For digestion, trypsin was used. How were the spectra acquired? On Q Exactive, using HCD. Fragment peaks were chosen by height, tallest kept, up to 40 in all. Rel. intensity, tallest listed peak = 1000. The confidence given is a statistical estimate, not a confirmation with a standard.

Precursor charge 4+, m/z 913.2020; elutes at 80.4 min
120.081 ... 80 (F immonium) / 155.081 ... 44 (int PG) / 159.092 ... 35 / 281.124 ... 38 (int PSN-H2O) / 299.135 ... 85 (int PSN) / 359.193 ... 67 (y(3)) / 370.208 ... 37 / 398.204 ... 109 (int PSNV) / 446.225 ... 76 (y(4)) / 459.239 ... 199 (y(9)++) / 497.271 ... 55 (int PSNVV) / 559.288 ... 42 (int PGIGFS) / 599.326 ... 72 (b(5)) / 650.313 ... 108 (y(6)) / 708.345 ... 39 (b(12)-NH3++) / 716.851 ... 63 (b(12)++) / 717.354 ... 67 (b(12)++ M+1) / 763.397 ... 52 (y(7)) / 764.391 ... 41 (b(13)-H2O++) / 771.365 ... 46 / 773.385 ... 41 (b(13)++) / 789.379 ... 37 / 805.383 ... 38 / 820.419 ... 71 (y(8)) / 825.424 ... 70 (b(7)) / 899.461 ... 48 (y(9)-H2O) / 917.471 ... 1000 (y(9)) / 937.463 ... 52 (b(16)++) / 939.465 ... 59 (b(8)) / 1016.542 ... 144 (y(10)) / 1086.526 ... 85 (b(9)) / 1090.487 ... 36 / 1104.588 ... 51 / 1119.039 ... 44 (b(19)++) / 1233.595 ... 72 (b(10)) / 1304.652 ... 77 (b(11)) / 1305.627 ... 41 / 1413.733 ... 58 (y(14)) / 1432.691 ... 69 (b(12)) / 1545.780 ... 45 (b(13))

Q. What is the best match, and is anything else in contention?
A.
1. TLNRNPENFFAQIEQASFEPSNVVPGIGFSPDK (99%)